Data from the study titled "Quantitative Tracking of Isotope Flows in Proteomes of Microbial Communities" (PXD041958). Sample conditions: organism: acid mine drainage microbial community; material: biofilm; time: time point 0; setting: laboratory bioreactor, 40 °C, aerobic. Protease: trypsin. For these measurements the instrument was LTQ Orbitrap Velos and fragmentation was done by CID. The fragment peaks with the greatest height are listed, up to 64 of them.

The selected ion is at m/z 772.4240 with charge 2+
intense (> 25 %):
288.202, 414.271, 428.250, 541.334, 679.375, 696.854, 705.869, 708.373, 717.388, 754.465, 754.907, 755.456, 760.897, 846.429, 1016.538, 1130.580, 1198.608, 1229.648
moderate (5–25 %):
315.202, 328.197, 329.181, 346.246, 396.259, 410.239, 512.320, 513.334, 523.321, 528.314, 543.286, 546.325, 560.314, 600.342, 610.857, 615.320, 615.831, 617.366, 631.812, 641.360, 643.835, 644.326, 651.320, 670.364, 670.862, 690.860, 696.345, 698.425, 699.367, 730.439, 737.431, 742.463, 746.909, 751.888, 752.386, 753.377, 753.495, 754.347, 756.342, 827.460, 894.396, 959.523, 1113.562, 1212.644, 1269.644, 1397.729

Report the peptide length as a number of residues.
A total of 15 residues.

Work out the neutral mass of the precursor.
1542.833 Da, calculated as (m/z − 1.00728) × 2.

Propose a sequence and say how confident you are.
SVKVNGIEGNAEAKK
Posterior probability: 0.99

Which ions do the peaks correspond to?
346.25 → y3
546.33 → y5
717.39 → y7
846.43 → y8
959.52 → y9
1016.54 → y10
1130.58 → y11
1229.65 → y12
679.38 → y13^2
315.20 → b3
414.27 → b4
528.31 → b5
698.43 → b7
827.46 → b8
1198.61 → b12
1269.64 → b13
1397.73 → b14
699.37 → b14^2
1113.56 → y11-NH3
670.36 → y13-H2O^2
670.86 → y13-NH3^2
396.26 → b4-H2O
690.86 → b14-NH3^2
329.18 → internal EAK

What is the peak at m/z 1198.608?
m/z 1198.608 = b12; the first 12 residues (SVKVNGIEGNAE), charge 1+.

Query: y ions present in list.
y3, y5, y7, y8, y9, y10, y11, y12 and y13.